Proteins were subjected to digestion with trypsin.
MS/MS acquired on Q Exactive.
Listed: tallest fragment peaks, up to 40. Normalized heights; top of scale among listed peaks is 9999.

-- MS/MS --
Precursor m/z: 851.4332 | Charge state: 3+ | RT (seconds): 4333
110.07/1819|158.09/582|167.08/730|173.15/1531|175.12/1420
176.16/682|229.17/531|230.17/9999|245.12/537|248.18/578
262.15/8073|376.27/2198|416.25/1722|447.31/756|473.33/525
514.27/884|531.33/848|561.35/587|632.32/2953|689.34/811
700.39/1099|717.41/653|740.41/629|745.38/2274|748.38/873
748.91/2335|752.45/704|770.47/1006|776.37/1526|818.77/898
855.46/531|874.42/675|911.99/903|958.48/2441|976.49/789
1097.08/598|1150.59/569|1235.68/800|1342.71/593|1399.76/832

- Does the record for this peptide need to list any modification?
  Yes, list a TMT 6/10/11-plex tag on the N-terminus, phosphorylation on S7 and a TMT 6/10/11-plex tag on K11.

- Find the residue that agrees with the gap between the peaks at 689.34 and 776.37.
  That is a gap of 87.03, so it matches serine (S) (residue mass 87.03).

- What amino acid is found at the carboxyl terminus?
  Arginine, R.

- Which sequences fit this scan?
  1. [TMT6plex]-WTDGSLS[Phospho]PPAK[TMT6plex]EPLASDSR (firm, 98%)

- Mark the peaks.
  cleaved tag 230.17; y2 262.15; b3 632.32; b7-H3PO4 958.48; y12(2+) 748.91; y7 745.38; b1 416.25; b5 776.37; y1 175.12; y11(2+) 700.39; y16-H3PO4(2+) 911.99; parent-H3PO4(3+) 818.77; a5 748.38; y11 1399.76; b4 689.34; internal PPAK[TMT6plex]E 752.45; y8 874.42; b17-H3PO4(2+) 1097.08; y1-NH3 158.09; y2-NH3 245.12; b12-H3PO4(2+) 855.46

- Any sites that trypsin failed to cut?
  After K11; 1 in total.

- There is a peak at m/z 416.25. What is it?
  That's b1 at m/z 416.25, in other words the first residue (W), charge 1+.

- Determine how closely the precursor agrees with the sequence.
  The error is +2.1 ppm relative to the theoretical m/z of 851.4315.